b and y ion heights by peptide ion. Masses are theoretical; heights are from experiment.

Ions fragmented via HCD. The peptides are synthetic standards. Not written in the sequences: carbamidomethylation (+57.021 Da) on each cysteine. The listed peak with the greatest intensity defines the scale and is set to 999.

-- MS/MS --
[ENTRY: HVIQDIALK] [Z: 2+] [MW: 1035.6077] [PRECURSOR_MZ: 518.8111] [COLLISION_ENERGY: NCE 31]
MZ | rel. int. | ion
147.1128 | 877 | y1
237.1346 | 999 | b2
260.1969 | 367 | y2
297.1557 | 85 | b5++
331.2340 | 150 | y3
350.2187 | 124 | b3
353.6978 | 80 | b6++
444.3181 | 185 | y4
559.3450 | 77 | y5
593.3042 | 195 | b5
706.3882 | 132 | b6
777.4254 | 244 | b7
800.4876 | 400 | y7

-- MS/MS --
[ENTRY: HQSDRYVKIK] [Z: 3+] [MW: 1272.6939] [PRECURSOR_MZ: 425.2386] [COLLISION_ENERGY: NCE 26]
MZ | rel. int. | ion
147.1128 | 604 | y1
266.1248 | 242 | b2
312.6461 | 123 | b5++
403.7660 | 242 | y6++
504.7955 | 475 | y8++
507.7594 | 808 | b8++
564.3015 | 565 | b9++
568.8248 | 999 | y9++

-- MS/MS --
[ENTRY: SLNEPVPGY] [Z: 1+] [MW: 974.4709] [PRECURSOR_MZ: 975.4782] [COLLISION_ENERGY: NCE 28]
MZ | rel. int. | ion
201.1234 | 32 | b2
239.1026 | 10 | y2
315.1663 | 122 | b3
336.1554 | 999 | y3
435.2238 | 20 | y4
444.2089 | 397 | b4
532.2766 | 236 | y5
541.2617 | 163 | b5
640.3301 | 478 | b6
661.3192 | 24 | y6
737.3828 | 14 | b7
775.3621 | 10 | y7
794.4043 | 34 | b8